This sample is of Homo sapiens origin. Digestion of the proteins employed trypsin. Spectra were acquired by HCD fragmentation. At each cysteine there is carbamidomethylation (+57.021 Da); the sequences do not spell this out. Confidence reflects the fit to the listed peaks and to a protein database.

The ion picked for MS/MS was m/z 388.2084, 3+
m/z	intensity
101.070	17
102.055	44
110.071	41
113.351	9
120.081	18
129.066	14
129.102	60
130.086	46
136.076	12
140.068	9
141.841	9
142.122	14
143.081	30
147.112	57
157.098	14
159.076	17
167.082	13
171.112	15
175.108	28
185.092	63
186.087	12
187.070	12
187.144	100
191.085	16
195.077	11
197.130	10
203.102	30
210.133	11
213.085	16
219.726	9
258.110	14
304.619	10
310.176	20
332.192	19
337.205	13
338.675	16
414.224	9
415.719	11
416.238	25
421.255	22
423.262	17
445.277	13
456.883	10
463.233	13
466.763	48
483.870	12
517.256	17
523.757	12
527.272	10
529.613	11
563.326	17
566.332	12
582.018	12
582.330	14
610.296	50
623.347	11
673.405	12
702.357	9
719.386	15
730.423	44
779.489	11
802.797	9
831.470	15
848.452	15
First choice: [+42.0106]-STTTGHLIYK
Estimated confidence: 99%
Competing matches: nothing close
Modifications: acetylation on the N-terminus; Elemental formula: C52H83N13O17; Theoretical neutral mass: 1161.6030 Da; Precursor mass error: +0.3 ppm
Peak annotations: 147.11 (y1) | 310.18 (y2) | 423.26 (y3) | 673.41 (y5) | 337.21 (y5 2+) | 730.42 (y6) | 831.47 (y7) | 416.24 (y7 2+) | 466.76 (y8 2+) | 129.10 (y1-H2O) | 130.09 (y1-NH3) | 213.09 (b2-H2O) | 102.06 (a1) | 203.10 (a2) | 421.26 (internal GHLI) | 110.07 (immonium H) | 136.08 (immonium Y)